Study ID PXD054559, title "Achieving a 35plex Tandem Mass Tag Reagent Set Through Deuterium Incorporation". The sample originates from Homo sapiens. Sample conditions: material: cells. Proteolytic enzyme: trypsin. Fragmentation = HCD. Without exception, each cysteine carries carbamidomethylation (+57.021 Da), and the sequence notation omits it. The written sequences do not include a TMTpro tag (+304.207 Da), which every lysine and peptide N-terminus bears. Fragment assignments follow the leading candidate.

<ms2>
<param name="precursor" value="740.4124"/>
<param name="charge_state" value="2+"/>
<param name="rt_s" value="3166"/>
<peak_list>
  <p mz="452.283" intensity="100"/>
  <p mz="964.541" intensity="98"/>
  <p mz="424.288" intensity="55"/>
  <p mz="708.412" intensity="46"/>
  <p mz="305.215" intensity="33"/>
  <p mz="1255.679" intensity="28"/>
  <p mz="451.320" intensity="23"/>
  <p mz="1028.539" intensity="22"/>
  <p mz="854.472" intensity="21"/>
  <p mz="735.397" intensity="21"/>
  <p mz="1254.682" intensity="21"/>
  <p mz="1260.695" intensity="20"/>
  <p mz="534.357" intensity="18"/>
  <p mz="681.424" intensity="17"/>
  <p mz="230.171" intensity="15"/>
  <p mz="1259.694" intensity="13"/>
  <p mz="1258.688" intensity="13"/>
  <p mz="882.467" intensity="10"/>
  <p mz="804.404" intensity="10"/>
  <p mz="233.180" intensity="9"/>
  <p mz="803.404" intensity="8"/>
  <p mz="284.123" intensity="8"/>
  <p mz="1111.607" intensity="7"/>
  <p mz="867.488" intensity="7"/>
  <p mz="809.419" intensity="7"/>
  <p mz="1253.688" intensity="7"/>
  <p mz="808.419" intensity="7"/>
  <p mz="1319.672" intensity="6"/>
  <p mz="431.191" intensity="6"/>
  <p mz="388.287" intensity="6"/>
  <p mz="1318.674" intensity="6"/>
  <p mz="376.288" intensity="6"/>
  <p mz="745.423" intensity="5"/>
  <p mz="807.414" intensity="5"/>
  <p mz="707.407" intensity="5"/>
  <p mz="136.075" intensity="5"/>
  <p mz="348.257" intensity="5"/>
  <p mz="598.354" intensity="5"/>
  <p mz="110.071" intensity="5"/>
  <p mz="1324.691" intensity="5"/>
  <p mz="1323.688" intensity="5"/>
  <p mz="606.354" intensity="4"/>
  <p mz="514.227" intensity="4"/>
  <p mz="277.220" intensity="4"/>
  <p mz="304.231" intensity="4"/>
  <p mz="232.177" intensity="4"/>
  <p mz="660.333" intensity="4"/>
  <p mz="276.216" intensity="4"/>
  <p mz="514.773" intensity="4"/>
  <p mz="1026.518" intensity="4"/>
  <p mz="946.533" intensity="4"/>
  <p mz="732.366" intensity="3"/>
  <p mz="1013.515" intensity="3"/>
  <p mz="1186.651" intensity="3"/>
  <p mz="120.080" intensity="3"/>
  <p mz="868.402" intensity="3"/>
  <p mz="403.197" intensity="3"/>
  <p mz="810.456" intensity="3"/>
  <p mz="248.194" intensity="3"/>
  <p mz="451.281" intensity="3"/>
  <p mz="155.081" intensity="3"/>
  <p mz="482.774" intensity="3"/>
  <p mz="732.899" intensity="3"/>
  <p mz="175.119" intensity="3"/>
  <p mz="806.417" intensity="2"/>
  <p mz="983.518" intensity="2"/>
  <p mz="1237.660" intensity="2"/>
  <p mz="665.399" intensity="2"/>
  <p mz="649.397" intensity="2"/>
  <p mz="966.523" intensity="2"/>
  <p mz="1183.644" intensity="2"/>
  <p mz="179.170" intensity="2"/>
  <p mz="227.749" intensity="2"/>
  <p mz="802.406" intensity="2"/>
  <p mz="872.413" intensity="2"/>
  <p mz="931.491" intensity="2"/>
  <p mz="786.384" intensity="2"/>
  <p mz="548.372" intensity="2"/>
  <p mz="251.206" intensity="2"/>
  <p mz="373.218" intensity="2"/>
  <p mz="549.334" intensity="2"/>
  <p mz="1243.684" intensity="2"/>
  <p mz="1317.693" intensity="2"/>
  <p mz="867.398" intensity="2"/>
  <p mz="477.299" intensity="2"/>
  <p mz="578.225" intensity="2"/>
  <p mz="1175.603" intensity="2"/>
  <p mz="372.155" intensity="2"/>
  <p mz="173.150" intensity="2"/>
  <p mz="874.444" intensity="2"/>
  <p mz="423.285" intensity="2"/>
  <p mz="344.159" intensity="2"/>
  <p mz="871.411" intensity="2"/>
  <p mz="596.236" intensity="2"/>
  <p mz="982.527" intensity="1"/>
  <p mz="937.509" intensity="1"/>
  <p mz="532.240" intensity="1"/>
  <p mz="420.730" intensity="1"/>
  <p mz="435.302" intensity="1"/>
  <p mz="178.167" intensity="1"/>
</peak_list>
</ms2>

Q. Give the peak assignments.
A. 451.320: y1, 598.354: y2, 745.423: y3, 931.491: y5, 1028.539: y6, 514.773: y6(2+), 452.283: b1, 549.334: b2, 606.354: b3, 735.397: b4, 882.467: b5, 534.357: y2-CH4SO, 681.424: y3-CH4SO, 867.488: y5-CH4SO, 964.541: y6-CH4SO, 482.774: y6-CH4SO(2+), 424.288: a1, 707.407: a4, 854.472: a5, 708.412: precursor-CH4SO(2+), 284.123: internal PGE, 431.191: internal PGEF, 578.225: internal PGEFM(ox), 120.080: imm. F, 305.215: whole tag

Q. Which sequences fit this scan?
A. {"FPGEFM(ox)K": "99%"}

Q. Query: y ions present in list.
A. y1, y2, y3, y5 and y6.

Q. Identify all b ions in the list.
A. b1, b2, b3, b4 and b5.

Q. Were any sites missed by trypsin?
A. No missed sites.

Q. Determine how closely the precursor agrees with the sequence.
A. The mass error is +0.9 ppm, as the calculated m/z is 740.4117.